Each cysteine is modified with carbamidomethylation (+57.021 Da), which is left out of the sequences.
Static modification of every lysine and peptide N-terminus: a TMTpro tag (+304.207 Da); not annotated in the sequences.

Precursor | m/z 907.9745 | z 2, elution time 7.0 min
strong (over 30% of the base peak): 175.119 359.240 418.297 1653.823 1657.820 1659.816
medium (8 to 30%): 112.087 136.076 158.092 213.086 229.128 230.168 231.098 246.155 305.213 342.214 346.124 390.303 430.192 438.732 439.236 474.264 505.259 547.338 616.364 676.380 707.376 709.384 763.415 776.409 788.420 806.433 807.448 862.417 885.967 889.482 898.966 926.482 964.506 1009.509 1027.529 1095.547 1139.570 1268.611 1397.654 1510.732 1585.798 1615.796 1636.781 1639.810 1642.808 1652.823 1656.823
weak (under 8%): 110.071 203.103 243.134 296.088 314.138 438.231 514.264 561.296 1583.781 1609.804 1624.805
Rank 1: LEESYTLNSDLAR (prob. 0.99)
Modified residues: only the fixed ones; Chemical formula: C72[13C]7H128N18[15N]2O28; Error: -2.1 ppm; Matched intensity: 51%
Peak annotations:
| m/z | ion |
|---|---|
| 175.12 | y1 +R |
| 246.16 | y2 +A |
| 359.24 | y3 +L |
| 474.26 | y4 +D |
| 561.30 | y5 +S |
| 788.42 | y7 +LN |
| 889.48 | y8 +T |
| 1139.57 | y10 +SY |
| 1268.61 | y11 +E |
| 1397.65 | y12 +E |
| 418.30 | b1 +L |
| 547.34 | b2 +E |
| 676.38 | b3 +E |
| 763.42 | b4 +S |
| 926.48 | b5 +Y |
| 1027.53 | b6 +T |
| 158.09 | y1-17 |
| 229.13 | y2-17 |
| 342.21 | y3-17 |
| 1009.51 | b6-18 |
| 390.30 | a1 |
| 898.97 | prec-18^2 |
| 346.12 | EES internal |
| 430.19 | LNSD internal |
| 112.09 | imm R-17 |
| 136.08 | imm Y |
| 305.21 | cleaved tag |

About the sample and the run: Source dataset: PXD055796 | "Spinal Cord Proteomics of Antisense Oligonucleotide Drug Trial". The specimen is from Homo sapiens. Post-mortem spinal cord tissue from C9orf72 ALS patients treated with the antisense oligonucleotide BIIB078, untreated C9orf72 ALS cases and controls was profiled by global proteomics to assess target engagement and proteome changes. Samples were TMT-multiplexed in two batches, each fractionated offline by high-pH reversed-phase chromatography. The sample: run type: fraction series; material: spinal cord tissue; extract: high-pH reversed-phase peptide fraction; fraction: 55. Peptides were produced with trypsin as the protease. Fragmentation was carried out by HCD, with Orbitrap Astral as the instrument.